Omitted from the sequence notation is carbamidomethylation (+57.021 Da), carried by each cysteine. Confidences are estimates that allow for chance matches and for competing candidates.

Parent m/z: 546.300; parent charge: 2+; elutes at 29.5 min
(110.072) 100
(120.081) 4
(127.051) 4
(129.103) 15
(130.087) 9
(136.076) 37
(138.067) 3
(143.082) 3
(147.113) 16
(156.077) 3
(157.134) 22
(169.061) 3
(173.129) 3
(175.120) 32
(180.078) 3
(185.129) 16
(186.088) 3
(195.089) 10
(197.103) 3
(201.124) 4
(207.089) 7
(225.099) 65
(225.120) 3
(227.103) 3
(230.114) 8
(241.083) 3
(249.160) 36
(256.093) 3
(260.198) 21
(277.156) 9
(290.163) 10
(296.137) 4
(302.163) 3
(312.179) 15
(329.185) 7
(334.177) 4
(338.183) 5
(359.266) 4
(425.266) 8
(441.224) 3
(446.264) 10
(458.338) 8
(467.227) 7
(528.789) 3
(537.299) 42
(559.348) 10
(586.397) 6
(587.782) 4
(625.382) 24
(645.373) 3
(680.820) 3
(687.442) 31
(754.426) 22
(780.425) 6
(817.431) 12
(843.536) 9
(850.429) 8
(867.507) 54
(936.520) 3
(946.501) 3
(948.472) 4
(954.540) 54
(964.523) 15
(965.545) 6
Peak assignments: {"y1 +R": 175.120, "y2 +H": 312.179, "y3 +I": 425.266, "y5 +SL": 625.382, "y6 +E": 754.426, "y7 +L": 867.507, "y8 +S": 954.540, "b2 +HS": 225.099, "b3 +L": 338.183, "b4 +E": 467.227, "b6^2 +SL": 334.177, "b7 +I": 780.425, "y8-H2O": 936.520, "b2-H2O": 207.089, "a2": 197.103, "prec-H2O^2": 537.299, "SL-CO internal": 173.129, "SL internal": 201.124, "imm(H)": 110.072}
Putative peptide: HSLESLIHR - 90%
Calculated monoisotopic mass: 1090.5883 Da; Measured neutral mass: 1090.585 Da; Order not fixed by the main ion series: S5-L6

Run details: Organism of origin: Homo sapiens. Fragment ions were generated by HCD.